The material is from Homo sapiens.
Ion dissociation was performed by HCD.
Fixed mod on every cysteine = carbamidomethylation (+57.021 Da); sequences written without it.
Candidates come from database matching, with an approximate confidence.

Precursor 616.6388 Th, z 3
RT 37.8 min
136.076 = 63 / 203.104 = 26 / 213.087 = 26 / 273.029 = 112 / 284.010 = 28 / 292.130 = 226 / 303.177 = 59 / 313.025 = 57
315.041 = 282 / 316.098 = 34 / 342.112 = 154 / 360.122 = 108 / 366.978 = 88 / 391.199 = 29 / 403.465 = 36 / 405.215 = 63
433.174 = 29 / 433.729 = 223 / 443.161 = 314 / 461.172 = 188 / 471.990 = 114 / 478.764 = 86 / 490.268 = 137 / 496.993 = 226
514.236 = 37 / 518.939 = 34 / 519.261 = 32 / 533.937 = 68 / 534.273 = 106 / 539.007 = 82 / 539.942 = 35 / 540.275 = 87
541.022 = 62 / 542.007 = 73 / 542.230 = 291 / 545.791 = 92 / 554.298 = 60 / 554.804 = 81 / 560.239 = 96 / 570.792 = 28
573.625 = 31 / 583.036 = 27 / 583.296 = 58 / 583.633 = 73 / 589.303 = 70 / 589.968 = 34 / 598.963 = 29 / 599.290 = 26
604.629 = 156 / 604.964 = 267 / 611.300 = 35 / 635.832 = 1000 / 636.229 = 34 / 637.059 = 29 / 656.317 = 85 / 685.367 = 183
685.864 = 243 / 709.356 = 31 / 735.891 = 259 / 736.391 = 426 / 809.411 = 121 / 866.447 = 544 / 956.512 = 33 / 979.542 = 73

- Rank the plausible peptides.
  ETM(+15.99)TVYQIPIHSEQR (99%)

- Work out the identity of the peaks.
  303.177  y_2
519.261  y_4
656.317  y_5
866.447  y_7
433.729  y_7++
979.542  y_8
490.268  y_8++
554.298  y_9++
635.832  y_10++
685.367  y_11++
735.891  y_12++
809.411  y_13++
539.942  y_13+++
573.625  y_14+++
545.791  y_9-NH3++
213.087  b_2-H2O
360.122  b_3-H2O
461.172  b_4-H2O
560.239  b_5-H2O
203.104  a_2
292.130  internal YQ
391.199  internal VYQ
405.215  internal YQI
136.076  imm. Y
554.804  y_9++ isotope
685.864  y_11++ isotope
736.391  y_12++ isotope